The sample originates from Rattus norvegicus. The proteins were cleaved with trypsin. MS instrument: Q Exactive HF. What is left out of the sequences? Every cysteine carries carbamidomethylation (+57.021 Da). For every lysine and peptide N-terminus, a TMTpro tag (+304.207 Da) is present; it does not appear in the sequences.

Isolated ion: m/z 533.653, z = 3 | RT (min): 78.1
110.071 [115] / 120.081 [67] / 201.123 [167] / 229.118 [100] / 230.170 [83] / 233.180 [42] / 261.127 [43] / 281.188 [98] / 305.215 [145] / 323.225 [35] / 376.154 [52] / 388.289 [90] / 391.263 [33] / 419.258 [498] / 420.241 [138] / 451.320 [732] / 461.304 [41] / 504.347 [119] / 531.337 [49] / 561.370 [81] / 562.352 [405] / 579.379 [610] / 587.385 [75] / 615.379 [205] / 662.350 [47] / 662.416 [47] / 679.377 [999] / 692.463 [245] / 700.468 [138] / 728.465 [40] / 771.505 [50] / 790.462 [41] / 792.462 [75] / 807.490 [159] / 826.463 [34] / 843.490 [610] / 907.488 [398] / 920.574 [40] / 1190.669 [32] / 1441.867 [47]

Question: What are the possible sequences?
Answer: NLM[+15.9949]IDIQK (0.99)

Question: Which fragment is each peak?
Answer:
mz,ion
451.320,y1
579.379,y2
692.463,y3
807.490,y4
920.574,y5
419.258,b1
679.377,b3
792.462,b4
907.488,b5
561.370,y2-H2O
562.352,y2-NH3
790.462,y4-NH3
615.379,b3-CH4SO
662.350,b3-NH3
728.465,b4-CH4SO
843.490,b5-CH4SO
391.263,a1
504.347,a2
201.123,internal ID-CO
229.118,internal ID
261.127,internal LM[+15.9949]
376.154,internal M[+15.9949]ID
305.215,cleaved tag